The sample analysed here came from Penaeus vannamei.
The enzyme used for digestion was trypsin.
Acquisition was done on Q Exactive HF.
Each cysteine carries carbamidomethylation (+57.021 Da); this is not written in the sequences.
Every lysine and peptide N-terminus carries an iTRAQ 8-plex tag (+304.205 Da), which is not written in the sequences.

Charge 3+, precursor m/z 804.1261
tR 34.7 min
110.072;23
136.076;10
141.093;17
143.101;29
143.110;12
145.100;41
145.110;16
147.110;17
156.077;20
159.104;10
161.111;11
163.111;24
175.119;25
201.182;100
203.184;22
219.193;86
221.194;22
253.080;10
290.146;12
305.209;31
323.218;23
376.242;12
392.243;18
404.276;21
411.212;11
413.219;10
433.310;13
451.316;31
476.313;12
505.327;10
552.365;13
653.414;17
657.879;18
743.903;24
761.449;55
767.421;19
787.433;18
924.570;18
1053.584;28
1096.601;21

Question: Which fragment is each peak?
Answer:
451.316: y_1
552.365: y_2
653.414: y_3
924.570: y_6
1096.601: y_8
392.243: b_1
505.327: b_2
767.421: b_4
657.879: b_6 2+
743.903: b_8 2+

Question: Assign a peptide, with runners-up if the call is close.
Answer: SLFDKDGDGTITTK
Certainty: almost certain, 99%

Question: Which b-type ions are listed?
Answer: b1, b2, b4, b6 and b8.

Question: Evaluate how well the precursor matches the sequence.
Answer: The error is +1.9 ppm, given a calculated m/z of 804.1246.